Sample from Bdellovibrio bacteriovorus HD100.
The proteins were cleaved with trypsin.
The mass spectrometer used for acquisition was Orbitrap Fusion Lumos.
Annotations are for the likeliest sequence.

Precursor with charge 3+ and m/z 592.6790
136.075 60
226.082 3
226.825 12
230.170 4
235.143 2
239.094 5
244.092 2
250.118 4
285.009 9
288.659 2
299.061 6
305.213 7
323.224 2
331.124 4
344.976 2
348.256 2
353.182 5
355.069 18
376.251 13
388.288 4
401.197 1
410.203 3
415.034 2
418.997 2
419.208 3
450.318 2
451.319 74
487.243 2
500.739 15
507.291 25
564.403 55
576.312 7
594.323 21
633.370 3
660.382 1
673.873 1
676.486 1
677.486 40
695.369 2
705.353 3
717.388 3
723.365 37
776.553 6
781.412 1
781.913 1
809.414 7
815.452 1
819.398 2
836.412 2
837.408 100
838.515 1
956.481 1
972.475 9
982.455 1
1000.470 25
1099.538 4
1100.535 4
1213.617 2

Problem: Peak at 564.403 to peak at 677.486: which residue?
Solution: Observed 113.083, residue mass 113.084, matched to leucine or isoleucine (L/I).

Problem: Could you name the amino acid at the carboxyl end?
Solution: It is lysine (K).

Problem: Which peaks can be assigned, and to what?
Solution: y1 +K[TMTpro] = 451.319, y2 +L = 564.403, y3 +L = 677.486, y4 +V = 776.553, b1 +[TMTpro]-A = 376.251, b2 +M = 507.291, b3 +S = 594.323, b4 +E = 723.365, b5 +N = 837.408, b6 +Y = 1000.470, b7 +V = 1099.538, b3-H2O = 576.312, b4-H2O = 705.353, b5-H2O = 819.398, b6-H2O = 982.455, a1 = 348.256, a4 = 695.369, a5 = 809.414, a6 = 972.475, int. EN-H2O = 226.082, int. EN = 244.092, int. SEN = 331.124, Y immonium = 136.075, tag ion = 305.213, b7 13C = 1100.535

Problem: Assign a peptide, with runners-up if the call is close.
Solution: [TMTpro]-AMSENYVLLK[TMTpro], very high, 99%